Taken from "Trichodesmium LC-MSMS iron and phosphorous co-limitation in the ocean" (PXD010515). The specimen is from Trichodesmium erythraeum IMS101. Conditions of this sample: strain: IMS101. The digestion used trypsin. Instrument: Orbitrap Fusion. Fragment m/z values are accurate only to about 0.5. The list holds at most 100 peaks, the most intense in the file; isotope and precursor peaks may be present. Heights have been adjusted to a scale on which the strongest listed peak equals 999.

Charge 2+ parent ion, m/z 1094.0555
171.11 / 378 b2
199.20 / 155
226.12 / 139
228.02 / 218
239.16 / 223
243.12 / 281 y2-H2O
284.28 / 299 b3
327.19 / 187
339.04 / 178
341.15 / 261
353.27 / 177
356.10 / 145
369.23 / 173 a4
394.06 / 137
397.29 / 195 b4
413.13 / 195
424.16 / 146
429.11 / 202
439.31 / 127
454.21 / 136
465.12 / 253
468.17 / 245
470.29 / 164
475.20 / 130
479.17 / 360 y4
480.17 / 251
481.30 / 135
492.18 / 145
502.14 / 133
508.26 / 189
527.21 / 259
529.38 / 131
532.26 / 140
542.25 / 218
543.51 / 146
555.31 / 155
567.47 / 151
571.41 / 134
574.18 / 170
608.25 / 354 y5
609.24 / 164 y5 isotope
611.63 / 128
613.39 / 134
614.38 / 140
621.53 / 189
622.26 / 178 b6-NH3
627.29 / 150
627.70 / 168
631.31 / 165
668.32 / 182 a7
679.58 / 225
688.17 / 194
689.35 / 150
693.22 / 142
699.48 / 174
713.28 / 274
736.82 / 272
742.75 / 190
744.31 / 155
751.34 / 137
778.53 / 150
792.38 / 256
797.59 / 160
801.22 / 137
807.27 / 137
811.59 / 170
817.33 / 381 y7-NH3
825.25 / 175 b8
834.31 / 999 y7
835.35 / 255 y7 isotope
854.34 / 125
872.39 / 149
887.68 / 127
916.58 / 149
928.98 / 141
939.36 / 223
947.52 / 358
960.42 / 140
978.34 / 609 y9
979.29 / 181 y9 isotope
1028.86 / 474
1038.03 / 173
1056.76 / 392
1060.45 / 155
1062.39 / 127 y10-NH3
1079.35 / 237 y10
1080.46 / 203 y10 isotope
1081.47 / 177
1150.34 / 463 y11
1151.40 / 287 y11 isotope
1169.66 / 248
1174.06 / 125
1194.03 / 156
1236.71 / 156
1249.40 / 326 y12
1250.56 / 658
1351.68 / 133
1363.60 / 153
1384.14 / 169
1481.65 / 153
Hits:
1. VAIINQGEIVATGSPEEMSNK (prob. 0.99)
PTMs: none
Precursor error: +3.4 ppm
Explained intensity: 32%
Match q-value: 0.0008
Source protein: ABC transporter related (Tery_2411, Q112E6)
Position in protein: 201-221
Protein's organism: Trichodesmium erythraeum